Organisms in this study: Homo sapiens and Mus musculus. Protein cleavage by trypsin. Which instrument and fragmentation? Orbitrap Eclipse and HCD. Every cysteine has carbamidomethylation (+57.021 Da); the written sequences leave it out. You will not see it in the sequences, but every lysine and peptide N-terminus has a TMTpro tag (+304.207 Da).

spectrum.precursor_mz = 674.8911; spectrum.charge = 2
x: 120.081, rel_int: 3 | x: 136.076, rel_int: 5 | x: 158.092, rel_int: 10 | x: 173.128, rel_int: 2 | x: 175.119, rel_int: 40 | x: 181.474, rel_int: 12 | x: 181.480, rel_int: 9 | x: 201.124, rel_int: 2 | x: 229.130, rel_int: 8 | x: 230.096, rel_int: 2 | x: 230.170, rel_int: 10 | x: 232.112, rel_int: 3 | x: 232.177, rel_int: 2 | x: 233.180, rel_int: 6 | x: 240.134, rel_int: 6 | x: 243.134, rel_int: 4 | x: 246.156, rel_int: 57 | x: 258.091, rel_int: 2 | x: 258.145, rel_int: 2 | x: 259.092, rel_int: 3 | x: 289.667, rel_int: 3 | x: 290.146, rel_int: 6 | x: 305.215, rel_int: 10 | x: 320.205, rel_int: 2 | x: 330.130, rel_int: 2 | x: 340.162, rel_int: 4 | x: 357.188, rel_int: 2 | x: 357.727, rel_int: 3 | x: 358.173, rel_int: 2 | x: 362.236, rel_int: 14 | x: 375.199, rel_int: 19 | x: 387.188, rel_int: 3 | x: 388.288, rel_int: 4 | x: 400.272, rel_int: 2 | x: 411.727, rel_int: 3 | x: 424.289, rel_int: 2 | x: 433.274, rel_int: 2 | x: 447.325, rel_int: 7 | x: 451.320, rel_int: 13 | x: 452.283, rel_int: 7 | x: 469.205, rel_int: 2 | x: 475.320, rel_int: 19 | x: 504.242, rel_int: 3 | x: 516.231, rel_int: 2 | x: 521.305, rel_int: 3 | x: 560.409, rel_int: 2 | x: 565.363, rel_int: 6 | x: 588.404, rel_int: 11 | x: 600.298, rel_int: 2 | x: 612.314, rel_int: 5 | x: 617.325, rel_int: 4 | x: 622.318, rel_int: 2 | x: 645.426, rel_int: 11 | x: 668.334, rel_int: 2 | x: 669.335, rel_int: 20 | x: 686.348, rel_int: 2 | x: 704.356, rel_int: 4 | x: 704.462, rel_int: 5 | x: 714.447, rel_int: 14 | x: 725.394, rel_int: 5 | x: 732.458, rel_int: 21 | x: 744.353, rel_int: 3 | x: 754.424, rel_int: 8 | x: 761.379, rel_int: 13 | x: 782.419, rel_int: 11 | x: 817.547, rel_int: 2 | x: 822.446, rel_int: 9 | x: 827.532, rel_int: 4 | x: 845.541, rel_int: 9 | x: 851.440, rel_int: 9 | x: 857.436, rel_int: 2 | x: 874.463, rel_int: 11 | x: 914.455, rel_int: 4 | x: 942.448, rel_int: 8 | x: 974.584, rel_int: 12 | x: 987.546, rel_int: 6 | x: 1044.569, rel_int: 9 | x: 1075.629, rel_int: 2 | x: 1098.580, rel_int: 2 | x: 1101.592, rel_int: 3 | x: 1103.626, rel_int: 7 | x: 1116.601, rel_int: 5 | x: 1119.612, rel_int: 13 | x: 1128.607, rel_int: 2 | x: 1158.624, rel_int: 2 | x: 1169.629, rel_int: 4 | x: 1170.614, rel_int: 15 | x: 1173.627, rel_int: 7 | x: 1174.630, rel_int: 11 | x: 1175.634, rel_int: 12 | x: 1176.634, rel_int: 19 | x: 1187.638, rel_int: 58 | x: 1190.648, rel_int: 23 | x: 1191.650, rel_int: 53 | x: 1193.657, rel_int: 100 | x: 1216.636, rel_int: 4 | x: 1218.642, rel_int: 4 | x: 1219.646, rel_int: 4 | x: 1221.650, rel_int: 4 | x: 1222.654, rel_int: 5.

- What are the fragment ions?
  - y2, 246.156
- y1, 175.119
- b5, 732.458
- y3, 375.199
- b2, 475.320
- b5-H2O, 714.447
- b1, 362.236
- y7, 761.379
- b7, 974.584
- b4, 645.426
- b3, 588.404
- y8, 874.463
- y1-NH3, 158.092
- tag ion, 305.215
- b6, 845.541
- y2-NH3, 229.130
- b8, 1103.626
- a2, 447.325
- internal LGS-H2O, 240.134
- y9, 987.546
- a5, 704.462
- y5, 617.325
- y6, 704.356
- b6-H2O, 827.532
- y4, 504.242
- y7-NH3, 744.353
- internal GSLE, 387.188
- internal LGS, 258.145
- a6, 817.547
- y8-NH3, 857.436
- y3-NH3, 358.173
- a3, 560.409
- y6-H2O, 686.348
- internal EEA, 330.130
- y3-H2O, 357.188
- y5-NH3, 600.298
- a8, 1075.629

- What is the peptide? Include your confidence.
  GLLGSLEEAR
ID confidence: 0.99
Further peaks fit a co-eluting peptide: FCGLCVCPCNK, 3+, precursor 675.00. Ions: y1 451.320, y2 565.363, b2 612.314, b3 669.335, y3 725.394, b4 782.419, y4 822.446, b5 942.448